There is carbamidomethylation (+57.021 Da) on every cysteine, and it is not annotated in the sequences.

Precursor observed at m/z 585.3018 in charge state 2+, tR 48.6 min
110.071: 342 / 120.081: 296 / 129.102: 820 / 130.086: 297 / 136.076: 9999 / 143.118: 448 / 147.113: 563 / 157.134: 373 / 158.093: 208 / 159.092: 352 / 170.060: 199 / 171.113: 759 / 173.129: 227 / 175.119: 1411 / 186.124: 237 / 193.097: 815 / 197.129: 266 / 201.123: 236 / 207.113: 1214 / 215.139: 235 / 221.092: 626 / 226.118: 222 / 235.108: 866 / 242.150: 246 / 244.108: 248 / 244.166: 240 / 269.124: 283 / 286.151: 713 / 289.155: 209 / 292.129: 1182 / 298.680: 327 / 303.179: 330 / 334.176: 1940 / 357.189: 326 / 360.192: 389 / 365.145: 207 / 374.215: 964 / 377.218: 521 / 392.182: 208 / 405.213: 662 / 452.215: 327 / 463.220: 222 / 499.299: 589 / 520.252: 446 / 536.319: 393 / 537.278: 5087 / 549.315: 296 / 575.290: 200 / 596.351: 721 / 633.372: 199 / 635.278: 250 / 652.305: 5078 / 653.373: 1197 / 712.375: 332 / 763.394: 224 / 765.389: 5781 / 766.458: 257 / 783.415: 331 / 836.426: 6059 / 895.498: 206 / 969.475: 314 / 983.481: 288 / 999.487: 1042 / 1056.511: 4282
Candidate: LGYALDYAQR (secure, 99%)
Mods: none
Theoretical neutral mass: 1168.5877 Da
Error: +1.2 ppm
Observed mass: 1168.589 Da
Marked peaks:
110.071: 342 ? / 120.081: 296 ? / 129.102: 820 ? / 130.086: 297 ? / 136.076: 9999 Imm-Y / 143.118: 448 a2 / 147.113: 563 ? / 157.134: 373 ? / 158.093: 208 y1-NH3 / 159.092: 352 ? / 170.060: 199 ? / 171.113: 759 b2 / 173.129: 227 ? / 175.119: 1411 y1 / 186.124: 237 ? / 193.097: 815 internal-GY-CO / 197.129: 266 ? / 201.123: 236 ? / 207.113: 1214 internal-YA-CO / 215.139: 235 ? / 221.092: 626 internal-GY / 226.118: 222 ? / 235.108: 866 internal-YA / 242.150: 246 ? / 244.108: 248 ? / 244.166: 240 ? / 269.124: 283 ? / 286.151: 713 y2-NH3 / 289.155: 209 ? / 292.129: 1182 internal-GYA / 298.680: 327 ? / 303.179: 330 y2 / 334.176: 1940 b3 / 357.189: 326 y3-NH3 / 360.192: 389 ? / 365.145: 207 ? / 374.215: 964 y3 / 377.218: 521 a4 / 392.182: 208 internal-LDY / 405.213: 662 b4 / 452.215: 327 ? / 463.220: 222 internal-YALD / 499.299: 589 ? / 520.252: 446 y4-NH3 / 536.319: 393 ? / 537.278: 5087 y4 / 549.315: 296 ? / 575.290: 200 ? / 596.351: 721 ? / 633.372: 199 ? / 635.278: 250 y5-NH3 / 652.305: 5078 y5 / 653.373: 1197 ? / 712.375: 332 ? / 763.394: 224 ? / 765.389: 5781 y6 / 766.458: 257 ? / 783.415: 331 ? / 836.426: 6059 y7 / 895.498: 206 ? / 969.475: 314 ? / 983.481: 288 ? / 999.487: 1042 y8 / 1056.511: 4282 y9

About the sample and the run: Derived from Homo sapiens. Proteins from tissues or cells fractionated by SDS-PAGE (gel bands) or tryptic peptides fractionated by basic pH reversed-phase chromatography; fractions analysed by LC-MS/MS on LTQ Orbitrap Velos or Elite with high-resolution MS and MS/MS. Conditions of this sample: clinical group: histologically normal; time: adult; material: colon; extract: basic reversed-phase peptide fractionation; method: basic reversed-phase fractionation, LTQ Orbitrap Elite; fraction: 13. Acquired with HCD fragmentation.